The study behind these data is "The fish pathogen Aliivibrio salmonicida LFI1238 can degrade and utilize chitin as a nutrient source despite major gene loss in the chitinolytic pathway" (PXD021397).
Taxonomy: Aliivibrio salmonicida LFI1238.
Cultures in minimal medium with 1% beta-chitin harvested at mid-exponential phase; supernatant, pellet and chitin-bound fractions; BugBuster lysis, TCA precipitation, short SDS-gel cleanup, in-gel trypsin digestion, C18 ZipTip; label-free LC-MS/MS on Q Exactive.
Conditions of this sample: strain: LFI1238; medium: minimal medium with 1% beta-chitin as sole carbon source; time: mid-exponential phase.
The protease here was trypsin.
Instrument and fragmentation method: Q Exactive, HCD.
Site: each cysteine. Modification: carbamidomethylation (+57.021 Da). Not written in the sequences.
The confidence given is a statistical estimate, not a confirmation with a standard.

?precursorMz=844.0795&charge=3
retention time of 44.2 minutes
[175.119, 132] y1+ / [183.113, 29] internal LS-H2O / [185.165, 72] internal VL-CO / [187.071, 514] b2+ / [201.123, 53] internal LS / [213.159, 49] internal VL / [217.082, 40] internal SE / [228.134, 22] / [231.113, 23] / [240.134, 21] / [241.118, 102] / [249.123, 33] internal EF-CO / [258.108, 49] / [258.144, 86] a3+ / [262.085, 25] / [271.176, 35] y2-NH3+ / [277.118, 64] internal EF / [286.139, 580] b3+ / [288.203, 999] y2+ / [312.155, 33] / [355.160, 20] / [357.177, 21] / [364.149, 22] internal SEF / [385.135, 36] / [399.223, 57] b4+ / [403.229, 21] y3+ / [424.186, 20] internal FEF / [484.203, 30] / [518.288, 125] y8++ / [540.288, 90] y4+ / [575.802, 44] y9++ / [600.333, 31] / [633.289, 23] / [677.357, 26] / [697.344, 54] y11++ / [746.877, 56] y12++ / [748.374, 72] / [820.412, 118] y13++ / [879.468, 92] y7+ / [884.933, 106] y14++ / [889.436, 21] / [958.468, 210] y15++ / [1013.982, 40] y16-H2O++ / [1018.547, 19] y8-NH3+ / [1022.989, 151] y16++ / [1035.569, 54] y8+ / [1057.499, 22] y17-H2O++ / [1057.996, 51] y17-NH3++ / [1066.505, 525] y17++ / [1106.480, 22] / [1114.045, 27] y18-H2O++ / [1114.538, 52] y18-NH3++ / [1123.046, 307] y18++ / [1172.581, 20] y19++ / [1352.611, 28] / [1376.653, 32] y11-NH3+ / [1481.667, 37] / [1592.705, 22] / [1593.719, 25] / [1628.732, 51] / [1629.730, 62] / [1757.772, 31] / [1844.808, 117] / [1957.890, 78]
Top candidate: DAVLSEFEFVNEDRPLEHDLR
Confidence: 0.99
Chemical formula: C111H168N30O38 | Theoretical neutral mass: 2529.2136 Da | Intensity explained: 83% | Bond coverage: 16 of 20 | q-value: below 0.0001 | Organism: Aliivibrio salmonicida | Neutral mass: 2529.217 Da | Order not fixed by the main ion series: D1-A2, N11-E12, P15-E17